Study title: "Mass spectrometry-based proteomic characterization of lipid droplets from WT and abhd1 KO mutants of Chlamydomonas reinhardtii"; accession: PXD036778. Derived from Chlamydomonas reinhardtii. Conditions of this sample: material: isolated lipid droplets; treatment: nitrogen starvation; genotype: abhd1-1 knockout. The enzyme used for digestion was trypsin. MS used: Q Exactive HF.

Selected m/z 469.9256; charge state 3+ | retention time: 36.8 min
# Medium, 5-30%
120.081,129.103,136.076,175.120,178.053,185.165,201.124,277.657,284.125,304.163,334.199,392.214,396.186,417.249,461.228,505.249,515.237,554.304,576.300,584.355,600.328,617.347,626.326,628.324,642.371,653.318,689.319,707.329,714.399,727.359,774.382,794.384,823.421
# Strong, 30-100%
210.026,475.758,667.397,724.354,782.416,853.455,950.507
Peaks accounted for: y1 = 175.120, y2 = 304.163, y3 = 417.249, y4 = 554.304, y4 2+ = 277.657, y5 = 667.397, y5 2+ = 334.199, y6 = 782.416, y7 = 853.455, y8 = 950.507, y8 2+ = 475.758, b7-NH3 = 724.354, PAD internal = 284.125
What it could be:
#1 TKEVPADLHIER - 99%
PTMs: none; Molecular formula: C61H102N18O20; Theoretical neutral mass: 1406.7518 Da; Precursor error: +2.3 ppm; Intensity explained: 56%; Cleavages seen: 8 of 11; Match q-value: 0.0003; Species: Chlamydomonas reinhardtii; Neutral mass: 1406.755 Da; Stretches of unproven order: T1-V4